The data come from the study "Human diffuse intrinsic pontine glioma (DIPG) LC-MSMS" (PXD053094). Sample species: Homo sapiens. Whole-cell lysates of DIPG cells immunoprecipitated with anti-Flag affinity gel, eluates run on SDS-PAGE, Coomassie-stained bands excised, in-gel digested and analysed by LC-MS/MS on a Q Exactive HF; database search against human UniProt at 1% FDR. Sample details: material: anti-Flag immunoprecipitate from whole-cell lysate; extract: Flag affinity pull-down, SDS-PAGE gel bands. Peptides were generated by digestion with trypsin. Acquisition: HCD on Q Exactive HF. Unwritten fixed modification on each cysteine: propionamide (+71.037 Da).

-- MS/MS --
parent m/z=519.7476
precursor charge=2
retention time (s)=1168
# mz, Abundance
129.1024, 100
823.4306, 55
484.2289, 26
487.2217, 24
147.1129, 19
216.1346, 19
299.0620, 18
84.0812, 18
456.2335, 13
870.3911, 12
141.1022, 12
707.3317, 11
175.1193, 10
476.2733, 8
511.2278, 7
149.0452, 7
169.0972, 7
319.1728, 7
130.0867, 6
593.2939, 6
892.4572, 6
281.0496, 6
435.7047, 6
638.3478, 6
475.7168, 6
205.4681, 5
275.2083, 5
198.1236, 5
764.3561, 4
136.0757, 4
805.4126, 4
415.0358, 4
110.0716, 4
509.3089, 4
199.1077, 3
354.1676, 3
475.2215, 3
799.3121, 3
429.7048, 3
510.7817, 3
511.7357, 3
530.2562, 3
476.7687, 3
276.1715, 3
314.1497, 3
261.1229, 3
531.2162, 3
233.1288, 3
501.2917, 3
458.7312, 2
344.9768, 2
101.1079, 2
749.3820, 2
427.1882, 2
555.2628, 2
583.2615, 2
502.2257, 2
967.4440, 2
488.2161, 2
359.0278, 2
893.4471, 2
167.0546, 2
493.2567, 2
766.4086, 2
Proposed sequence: APYNHHGSR - 99%
Elemental formula: C44H63N17O13; Calculated mass: 1037.4791 Da; Bond coverage: 7 of 8; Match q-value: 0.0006; Protein match: Cleavage and polyadenylation specificity factor subunit 7 (CPSF7, Q8N684); Protein positions: 315-323; Protein's organism: Homo sapiens; Measured neutral mass: 1037.481 Da; Specificity: one end was not made by the enzyme
Labelled peaks: 110.0716 is imm(H) | 136.0757 is imm(Y) | 141.1022 is a2 | 169.0972 is b2 | 175.1193 is y1 | 314.1497 is b3-H2O | 319.1728 is y3 | 354.1676 is y6 2+ | 427.1882 is y7-NH3 2+ | 435.7047 is y7 2+ | 456.2335 is y4 | 475.2215 is y8-H2O 2+ | 475.7168 is y8-NH3 2+ | 484.2289 is y8 2+ | 511.2278 is precursor-NH3 2+ | 583.2615 is b5 | 593.2939 is y5 | 707.3317 is y6 | 870.3911 is y7 | 967.4440 is y8